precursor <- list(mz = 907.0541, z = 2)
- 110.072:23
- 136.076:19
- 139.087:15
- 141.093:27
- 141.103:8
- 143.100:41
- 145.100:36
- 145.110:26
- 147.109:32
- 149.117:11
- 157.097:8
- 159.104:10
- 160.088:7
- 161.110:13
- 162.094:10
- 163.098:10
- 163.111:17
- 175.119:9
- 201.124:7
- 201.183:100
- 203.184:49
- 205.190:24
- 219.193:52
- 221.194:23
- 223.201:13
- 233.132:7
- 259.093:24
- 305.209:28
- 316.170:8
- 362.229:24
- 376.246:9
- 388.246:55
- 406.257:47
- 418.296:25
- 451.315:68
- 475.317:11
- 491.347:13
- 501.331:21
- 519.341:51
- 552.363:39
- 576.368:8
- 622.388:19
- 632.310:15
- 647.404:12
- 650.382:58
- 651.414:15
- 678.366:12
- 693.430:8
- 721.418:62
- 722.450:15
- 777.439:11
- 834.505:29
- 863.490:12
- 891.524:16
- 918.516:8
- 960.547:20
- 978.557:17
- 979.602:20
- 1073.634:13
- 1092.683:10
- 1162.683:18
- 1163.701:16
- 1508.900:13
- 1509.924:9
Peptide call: [iTRAQ8plex]-TLMALGSLAVTK[iTRAQ8plex] (99%)
PTMs: an iTRAQ 8-plex tag on the N-terminus and an iTRAQ 8-plex tag on K12
Formula: C67[13C]14H145N19[15N]2O22S
Precursor mass error: -3.7 ppm
Bond coverage: 10 of 11
Source protein: Transgelin (TAGLN, Q01995)
Species: Homo sapiens
Neutral mass: 1812.094 Da
Order taken from the database: L8-A9
Peak assignments:
- 110.072:23 (?)
- 136.076:19 (?)
- 139.087:15 (?)
- 141.093:27 (?)
- 141.103:8 (?)
- 143.100:41 (?)
- 145.100:36 (?)
- 145.110:26 (?)
- 147.109:32 (?)
- 149.117:11 (?)
- 157.097:8 (?)
- 159.104:10 (?)
- 160.088:7 (?)
- 161.110:13 (?)
- 162.094:10 (?)
- 163.098:10 (?)
- 163.111:17 (?)
- 175.119:9 (?)
- 201.124:7 (?)
- 201.183:100 (?)
- 203.184:49 (?)
- 205.190:24 (?)
- 219.193:52 (?)
- 221.194:23 (?)
- 223.201:13 (?)
- 233.132:7 (?)
- 259.093:24 (?)
- 305.209:28 (intact tag)
- 316.170:8 (?)
- 362.229:24 (?)
- 376.246:9 (?)
- 388.246:55 (?)
- 406.257:47 (b1)
- 418.296:25 (?)
- 451.315:68 (y1)
- 475.317:11 (?)
- 491.347:13 (a2)
- 501.331:21 (b2-H2O)
- 519.341:51 (b2)
- 552.363:39 (y2)
- 576.368:8 (?)
- 622.388:19 (a3)
- 632.310:15 (?)
- 647.404:12 (?)
- 650.382:58 (b3)
- 651.414:15 (?)
- 678.366:12 (?)
- 693.430:8 (?)
- 721.418:62 (b4)
- 722.450:15 (?)
- 777.439:11 (?)
- 834.505:29 (b5)
- 863.490:12 (?)
- 891.524:16 (b6)
- 918.516:8 (?)
- 960.547:20 (b7-H2O)
- 978.557:17 (b7)
- 979.602:20 (y7)
- 1073.634:13 (b8-H2O)
- 1092.683:10 (y8)
- 1162.683:18 (b9)
- 1163.701:16 (?)
- 1508.900:13 (?)
- 1509.924:9 (?)

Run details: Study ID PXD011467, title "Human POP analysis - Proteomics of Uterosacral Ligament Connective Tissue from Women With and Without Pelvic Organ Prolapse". The sample comes from Homo sapiens. Sample details: material: uterosacral ligament connective tissue. For digestion, trypsin was used. Measurements were performed with Q Exactive as the instrument.